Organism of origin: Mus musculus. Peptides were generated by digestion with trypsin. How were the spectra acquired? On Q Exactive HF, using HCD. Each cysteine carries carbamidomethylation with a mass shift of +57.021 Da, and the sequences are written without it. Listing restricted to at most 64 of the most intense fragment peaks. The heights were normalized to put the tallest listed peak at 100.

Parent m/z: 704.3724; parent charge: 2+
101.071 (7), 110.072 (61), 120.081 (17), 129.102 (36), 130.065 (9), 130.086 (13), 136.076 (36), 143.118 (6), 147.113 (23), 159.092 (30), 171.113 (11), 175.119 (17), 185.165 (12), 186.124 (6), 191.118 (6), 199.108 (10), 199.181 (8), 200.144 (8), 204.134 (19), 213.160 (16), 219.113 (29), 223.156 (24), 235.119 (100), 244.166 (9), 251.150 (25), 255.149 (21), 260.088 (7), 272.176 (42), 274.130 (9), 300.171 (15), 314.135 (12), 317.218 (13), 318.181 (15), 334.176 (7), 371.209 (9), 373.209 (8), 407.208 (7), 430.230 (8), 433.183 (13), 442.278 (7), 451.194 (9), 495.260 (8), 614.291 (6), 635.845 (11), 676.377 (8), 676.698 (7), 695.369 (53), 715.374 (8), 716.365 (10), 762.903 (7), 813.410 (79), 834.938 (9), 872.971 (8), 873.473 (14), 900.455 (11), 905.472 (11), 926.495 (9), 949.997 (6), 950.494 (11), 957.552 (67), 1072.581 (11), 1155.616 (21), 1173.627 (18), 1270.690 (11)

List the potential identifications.
1. HPTDPLASFPGLR: 0.99

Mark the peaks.
H immonium: 110.072
F immonium: 120.081
y1: 175.119
b2: 235.119
int. PTD: 314.135
b4-H2O: 433.183
y4: 442.278
b4: 451.194
y12 2+: 635.845
y6: 676.377
parent-H2O 2+: 695.369
y9: 957.552
y10: 1072.581
y11-H2O: 1155.616
y11: 1173.627
y12: 1270.690